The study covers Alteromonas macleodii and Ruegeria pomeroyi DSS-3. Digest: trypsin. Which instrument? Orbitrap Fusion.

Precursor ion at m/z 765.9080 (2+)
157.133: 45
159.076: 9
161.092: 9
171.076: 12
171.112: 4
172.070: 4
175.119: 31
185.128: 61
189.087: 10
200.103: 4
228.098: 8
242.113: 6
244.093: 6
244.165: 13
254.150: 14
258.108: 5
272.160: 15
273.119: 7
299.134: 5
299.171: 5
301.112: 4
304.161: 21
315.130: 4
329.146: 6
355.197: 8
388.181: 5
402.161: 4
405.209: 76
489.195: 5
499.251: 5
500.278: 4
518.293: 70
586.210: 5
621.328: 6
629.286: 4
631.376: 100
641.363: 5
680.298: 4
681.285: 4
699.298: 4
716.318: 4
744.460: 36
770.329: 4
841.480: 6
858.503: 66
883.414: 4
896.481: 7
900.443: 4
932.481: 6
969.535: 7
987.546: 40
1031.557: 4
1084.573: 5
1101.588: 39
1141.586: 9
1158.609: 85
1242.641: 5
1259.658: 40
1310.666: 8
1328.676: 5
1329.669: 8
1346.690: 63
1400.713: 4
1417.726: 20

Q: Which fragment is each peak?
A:
175.12	y1
304.16	y2
405.21	y3
518.29	y4
631.38	y5
744.46	y6
858.50	y7
987.55	y8
1101.59	y9
1158.61	y10
1259.66	y11
1346.69	y12
1417.73	y13
185.13	b2
272.16	b3
900.44	b9
388.18	y3-NH3
500.28	y4-H2O
841.48	y7-NH3
969.54	y8-H2O
1141.59	y10-NH3
1242.64	y11-NH3
621.33	y11-H2O²⁺
1328.68	y12-H2O
1329.67	y12-NH3
254.15	b3-H2O
355.20	b4-H2O
770.33	b8-NH3
883.41	b9-NH3
157.13	a2
244.17	a3
159.08	int. AS
161.09	int. ST-CO
171.08	int. ST-H2O
172.07	int. GN
189.09	int. ST
244.09	int. NE
273.12	int. TGN
301.11	int. GNE
402.16	int. TGNE

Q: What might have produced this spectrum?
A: IASTGNENILLTER, near certain, 99%

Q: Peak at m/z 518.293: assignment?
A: The peak at m/z 518.293 belongs to y4, i.e. the last 4 residues (LTER), charge 1+.

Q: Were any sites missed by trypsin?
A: Missed sites: 0.

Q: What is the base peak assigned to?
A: Assignment for m/z 631.376: y5, i.e. the last 5 residues (LLTER), charge 1+.

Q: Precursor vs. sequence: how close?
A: The deviation from the calculated m/z of 765.9097 is -2.3 ppm.